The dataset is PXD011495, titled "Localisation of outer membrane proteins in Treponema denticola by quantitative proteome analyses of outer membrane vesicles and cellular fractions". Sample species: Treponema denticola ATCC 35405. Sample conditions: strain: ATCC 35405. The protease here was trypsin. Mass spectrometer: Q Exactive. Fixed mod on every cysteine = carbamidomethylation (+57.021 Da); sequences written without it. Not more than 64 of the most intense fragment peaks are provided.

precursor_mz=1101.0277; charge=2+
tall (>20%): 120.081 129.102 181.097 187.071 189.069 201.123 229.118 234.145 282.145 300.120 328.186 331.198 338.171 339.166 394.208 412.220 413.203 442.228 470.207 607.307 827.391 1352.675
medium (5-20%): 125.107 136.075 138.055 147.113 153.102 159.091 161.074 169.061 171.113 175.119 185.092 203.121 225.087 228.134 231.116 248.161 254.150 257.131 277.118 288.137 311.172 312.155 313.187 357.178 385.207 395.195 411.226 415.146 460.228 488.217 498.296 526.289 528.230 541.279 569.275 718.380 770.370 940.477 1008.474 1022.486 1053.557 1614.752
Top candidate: EGLGMVFDPSDLLGYFEPSK
Confidence: 99%
Modifications: none
Molecular formula: C101H149N21O32S
Calculated mass: 2200.0398 Da
Mass error: +0.5 ppm
Intensity explained: 69%
Bond coverage: 13 of 19
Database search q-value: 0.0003
Organism: Treponema denticola
Measured neutral mass: 2200.041 Da
Ion assignments:
* 120.081 = immonium F
* 129.102 = y1-H2O
* 136.075 = immonium Y
* 147.113 = y1
* 161.074 = int. GM-CO
* 169.061 = b2-H2O
* 171.113 = int. GL
* 185.092 = int. PS
* 187.071 = b2
* 189.069 = int. GM
* 201.123 = int. DL-CO
* 203.121 = int. MV-CO
* 228.134 = int. GLG
* 229.118 = int. DL
* 231.116 = int. MV
* 234.145 = y2
* 277.118 = int. FE
* 282.145 = b3-H2O
* 288.137 = int. GMV
* 300.120 = int. DPS
* 313.187 = y3-H2O
* 331.198 = y3
* 339.166 = b4-H2O
* 357.178 = b4
* 413.203 = int. PSDL
* 415.146 = int. DPSD
* 442.228 = y4-H2O
* 470.207 = b5-H2O
* 488.217 = b5
* 526.289 = int. PSDLL
* 569.275 = b6-H2O
* 607.307 = y5
* 770.370 = y6
* 827.391 = y7
* 940.477 = y8
* 1053.557 = y9
* 1352.675 = y12
* 1614.752 = y14